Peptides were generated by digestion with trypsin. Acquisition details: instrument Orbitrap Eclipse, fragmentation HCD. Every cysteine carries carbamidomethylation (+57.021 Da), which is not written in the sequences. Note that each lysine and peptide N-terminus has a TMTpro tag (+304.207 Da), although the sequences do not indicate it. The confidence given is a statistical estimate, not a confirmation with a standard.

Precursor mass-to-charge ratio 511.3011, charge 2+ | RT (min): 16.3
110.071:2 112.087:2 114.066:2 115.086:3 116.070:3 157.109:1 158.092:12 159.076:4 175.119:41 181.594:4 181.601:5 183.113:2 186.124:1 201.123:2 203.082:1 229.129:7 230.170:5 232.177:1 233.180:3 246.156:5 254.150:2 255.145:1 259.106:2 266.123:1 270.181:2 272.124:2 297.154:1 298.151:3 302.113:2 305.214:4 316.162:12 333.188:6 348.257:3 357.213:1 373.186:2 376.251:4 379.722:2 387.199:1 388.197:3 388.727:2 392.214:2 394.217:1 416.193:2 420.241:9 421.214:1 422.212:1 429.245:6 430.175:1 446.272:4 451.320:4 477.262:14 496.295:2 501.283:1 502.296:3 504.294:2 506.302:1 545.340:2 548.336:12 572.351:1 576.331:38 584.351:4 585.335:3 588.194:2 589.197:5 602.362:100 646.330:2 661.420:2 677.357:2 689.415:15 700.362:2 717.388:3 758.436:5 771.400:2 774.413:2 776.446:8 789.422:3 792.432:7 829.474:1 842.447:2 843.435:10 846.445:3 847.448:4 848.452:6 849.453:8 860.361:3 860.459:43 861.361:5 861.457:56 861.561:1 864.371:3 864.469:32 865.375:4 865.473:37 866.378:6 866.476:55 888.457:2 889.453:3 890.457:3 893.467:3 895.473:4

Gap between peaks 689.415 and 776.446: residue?
With a residue mass of 87.032, serine (S) matches the gap of 87.031.

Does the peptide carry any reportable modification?
Negative.

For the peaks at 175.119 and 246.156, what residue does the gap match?
The gap equals 71.037 and corresponds to alanine (A), which has a residue mass of 71.037.

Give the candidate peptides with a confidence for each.
DGVISAR
Conf.: firm, 99%
Competing matches: nothing close

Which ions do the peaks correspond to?
175.119	y1
246.156	y2
333.188	y3
446.272	y4
545.340	y5
602.362	y6
420.241	b1
477.262	b2
576.331	b3
689.415	b4
776.446	b5
157.109	y1-H2O
158.092	y1-NH3
229.129	y2-NH3
316.162	y3-NH3
429.245	y4-NH3
584.351	y6-H2O
585.335	y6-NH3
758.436	b5-H2O
829.474	b6-H2O
548.336	a3
661.420	a4
502.296	parent-H2O^2
159.076	int SA
183.113	int IS-H2O
201.123	int IS
270.181	int GVI
357.213	int GVIS
112.087	imm. R-NH3
305.214	cleaved tag